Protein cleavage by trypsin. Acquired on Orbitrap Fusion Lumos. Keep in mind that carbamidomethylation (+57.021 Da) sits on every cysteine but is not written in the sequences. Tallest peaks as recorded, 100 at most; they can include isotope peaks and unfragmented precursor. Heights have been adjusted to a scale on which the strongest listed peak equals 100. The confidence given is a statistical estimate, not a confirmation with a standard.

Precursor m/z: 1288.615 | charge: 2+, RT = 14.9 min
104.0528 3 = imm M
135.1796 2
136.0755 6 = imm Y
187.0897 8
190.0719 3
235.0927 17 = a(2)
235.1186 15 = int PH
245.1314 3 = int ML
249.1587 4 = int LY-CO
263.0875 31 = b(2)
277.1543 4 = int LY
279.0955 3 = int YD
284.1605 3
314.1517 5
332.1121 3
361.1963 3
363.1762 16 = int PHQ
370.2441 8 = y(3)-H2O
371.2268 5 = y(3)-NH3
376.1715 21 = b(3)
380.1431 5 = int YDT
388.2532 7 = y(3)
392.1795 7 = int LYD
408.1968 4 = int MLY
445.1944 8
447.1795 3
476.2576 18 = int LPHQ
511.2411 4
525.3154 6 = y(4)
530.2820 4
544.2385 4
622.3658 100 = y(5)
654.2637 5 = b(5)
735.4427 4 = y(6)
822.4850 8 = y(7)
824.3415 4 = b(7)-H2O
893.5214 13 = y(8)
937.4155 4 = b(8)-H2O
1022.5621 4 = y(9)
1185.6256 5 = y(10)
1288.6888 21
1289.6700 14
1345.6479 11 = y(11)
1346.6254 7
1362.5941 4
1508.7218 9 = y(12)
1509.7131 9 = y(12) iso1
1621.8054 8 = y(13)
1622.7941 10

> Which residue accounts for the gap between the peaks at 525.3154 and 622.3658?
Observed 97.0504, residue mass 97.0528, matched to proline (P).

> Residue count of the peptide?
21 residues.

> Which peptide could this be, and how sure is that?
MMLYDTSILYCYEASLPHQIK
Certainty: 0.99